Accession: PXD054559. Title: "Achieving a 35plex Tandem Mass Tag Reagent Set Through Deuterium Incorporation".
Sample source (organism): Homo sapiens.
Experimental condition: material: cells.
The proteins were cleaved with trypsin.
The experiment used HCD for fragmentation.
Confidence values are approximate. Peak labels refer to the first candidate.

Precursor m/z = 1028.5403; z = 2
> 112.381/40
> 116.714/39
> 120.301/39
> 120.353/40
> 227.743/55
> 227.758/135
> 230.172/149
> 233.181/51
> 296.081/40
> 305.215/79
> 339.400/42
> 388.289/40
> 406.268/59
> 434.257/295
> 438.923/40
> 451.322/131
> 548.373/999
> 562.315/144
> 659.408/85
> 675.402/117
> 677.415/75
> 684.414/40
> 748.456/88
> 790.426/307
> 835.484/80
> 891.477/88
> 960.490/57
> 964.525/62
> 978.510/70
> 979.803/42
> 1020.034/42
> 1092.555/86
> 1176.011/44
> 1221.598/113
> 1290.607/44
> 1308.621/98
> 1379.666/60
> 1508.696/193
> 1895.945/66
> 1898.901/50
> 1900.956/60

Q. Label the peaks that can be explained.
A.
y1 +K[TMTpro]: 451.322
y2 +P: 548.373
y3 +E: 677.415
y4 +A: 748.456
y5 +S: 835.484
y6 +E: 964.525
b1 +[TMTpro]-E: 434.257
b2 +Q: 562.315
b3 +L: 675.402
b4 +D: 790.426
b5 +T: 891.477
b6 +S: 978.510
b7 +N: 1092.555
b8 +E: 1221.598
b9 +S: 1308.621
b10 +A: 1379.666
b11 +E: 1508.696
y3-H2O: 659.408
b6-H2O: 960.490
b9-H2O: 1290.607
a1: 406.268
parent-NH3 2+: 1020.034
tag ion: 305.215

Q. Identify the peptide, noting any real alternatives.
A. [TMTpro]-EQLDTSNESAEPK[TMTpro]
Confidence: 0.99

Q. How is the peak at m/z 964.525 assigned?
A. The peak at m/z 964.525 is y6: the last 6 residues (ESAEPK), charge 1+.